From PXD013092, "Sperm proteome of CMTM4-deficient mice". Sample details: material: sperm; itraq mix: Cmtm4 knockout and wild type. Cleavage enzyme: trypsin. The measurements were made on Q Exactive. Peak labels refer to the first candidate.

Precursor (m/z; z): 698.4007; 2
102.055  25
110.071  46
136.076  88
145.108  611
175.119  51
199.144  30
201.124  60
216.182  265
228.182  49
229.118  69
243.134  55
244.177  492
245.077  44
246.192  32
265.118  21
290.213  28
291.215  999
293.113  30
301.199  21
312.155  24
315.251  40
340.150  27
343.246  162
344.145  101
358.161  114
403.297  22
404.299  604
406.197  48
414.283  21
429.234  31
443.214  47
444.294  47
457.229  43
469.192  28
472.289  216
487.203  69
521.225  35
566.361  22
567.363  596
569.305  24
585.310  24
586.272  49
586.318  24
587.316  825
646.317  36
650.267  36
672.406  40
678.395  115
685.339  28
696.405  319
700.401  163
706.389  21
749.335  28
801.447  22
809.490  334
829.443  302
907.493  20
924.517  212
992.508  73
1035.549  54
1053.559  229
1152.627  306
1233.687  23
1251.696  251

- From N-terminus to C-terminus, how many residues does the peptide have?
  It contains 9 residues.

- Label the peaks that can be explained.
  102.06 imm(E), 136.08 imm(Y), 145.11 whole tag, 201.12 internal VE-CO, 216.18 a1, 229.12 internal VE, 243.13 internal IE, 244.18 b1, 245.08 internal ED, 265.12 internal EY-CO, 291.22 y1, 293.11 internal EY, 315.25 a2, 340.15 internal EDI-H2O, 343.25 b2, 344.15 internal VED, 358.16 internal EDI, 404.30 y2, 406.20 internal IEY, 444.29 a3, 457.23 internal VEDI, 472.29 b3, 487.20 internal EDIE, 521.23 internal DIEY, 567.36 y3, 569.31 b4-H2O, 587.32 b4, 672.41 a5, 678.40 y4-H2O, 696.41 y4, 700.40 b5, 801.45 a6, 809.49 y5, 829.44 b6, 907.49 y6-NH3, 924.52 y6, 992.51 b7, 1035.55 y7-H2O, 1053.56 y7, 1152.63 y8

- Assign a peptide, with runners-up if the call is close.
  [iTRAQ4plex]-VVEDIEYLK[iTRAQ4plex]
Estimated confidence: secure
Not ruled out: none

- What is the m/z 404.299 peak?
  Peak at m/z 404.299, assigned y2: the last 2 residues (LK), charge 1+.

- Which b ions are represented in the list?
  b1, b2, b3, b4, b5, b6 and b7.

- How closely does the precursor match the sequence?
  Since the calculated m/z is 698.4023, the error works out to -2.3 ppm.